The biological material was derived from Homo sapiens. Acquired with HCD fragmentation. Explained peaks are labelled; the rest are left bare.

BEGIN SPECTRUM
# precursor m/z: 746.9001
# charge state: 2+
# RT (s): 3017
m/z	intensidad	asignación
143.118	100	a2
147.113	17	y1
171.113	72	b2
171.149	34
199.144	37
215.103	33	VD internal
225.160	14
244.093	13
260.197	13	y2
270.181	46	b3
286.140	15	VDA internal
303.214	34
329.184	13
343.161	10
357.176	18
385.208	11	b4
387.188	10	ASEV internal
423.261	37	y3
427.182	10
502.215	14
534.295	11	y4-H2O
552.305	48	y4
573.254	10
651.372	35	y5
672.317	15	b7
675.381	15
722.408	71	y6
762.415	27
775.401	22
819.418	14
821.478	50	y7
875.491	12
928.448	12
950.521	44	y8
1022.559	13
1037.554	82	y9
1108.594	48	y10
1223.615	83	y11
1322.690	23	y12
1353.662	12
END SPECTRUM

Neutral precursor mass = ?
With 1.00728 as the proton mass, (m/z − 1.00728) × 2 = 1491.786 Da.

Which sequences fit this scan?
GIVDASEVAVEYLK
Match probability: 99%
Competing matches: none

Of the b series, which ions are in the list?
b2, b3, b4 and b7.